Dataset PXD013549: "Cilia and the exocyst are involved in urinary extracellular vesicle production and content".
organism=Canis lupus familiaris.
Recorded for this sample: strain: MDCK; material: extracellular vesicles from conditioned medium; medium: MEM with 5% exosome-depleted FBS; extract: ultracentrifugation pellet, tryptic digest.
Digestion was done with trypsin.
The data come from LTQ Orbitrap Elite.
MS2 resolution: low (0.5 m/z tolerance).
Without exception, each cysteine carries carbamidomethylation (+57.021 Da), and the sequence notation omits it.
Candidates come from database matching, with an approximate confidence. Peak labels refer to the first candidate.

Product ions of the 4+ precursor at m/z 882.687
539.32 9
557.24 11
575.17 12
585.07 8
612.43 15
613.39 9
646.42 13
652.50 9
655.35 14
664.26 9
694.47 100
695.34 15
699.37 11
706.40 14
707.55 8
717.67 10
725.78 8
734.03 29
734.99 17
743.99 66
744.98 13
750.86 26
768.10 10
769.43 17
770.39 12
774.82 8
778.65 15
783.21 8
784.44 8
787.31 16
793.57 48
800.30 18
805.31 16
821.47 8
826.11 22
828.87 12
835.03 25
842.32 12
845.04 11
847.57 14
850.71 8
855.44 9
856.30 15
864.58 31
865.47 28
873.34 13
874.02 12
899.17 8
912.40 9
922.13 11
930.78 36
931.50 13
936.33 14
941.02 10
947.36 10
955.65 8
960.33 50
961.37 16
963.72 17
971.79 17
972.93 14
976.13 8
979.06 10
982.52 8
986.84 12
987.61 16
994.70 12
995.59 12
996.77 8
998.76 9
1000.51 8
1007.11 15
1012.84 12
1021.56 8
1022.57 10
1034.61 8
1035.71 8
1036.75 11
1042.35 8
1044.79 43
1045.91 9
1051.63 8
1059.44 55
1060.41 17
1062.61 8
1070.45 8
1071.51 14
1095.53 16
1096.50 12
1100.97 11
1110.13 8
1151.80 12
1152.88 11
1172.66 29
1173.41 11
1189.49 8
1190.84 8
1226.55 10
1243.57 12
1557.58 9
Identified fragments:
* 694.47 = y12++
* 743.99 = y13++
* 793.57 = y14++
* 1044.79 = y18++
* 930.78 = y16++
* 835.03 = b16++
* 778.65 = b15++
* 1151.80 = y20++
* 1100.97 = y19++
* 1226.55 = b12+
* 912.40 = b9+
* 1021.56 = b19++
* 1034.61 = y8+
* 1070.45 = a11+
Assignment: IETSSSHVAEGQTLDLNCVVPGQAHAQVTWHR
How sure: 0.90
Modified residues: only the fixed ones | Chemical formula: C150H235N47O50S | Calculated monoisotopic mass: 3526.7012 Da | Backbone bonds with an ion: 10 of 31 | Precursor neutral mass: 3526.719 Da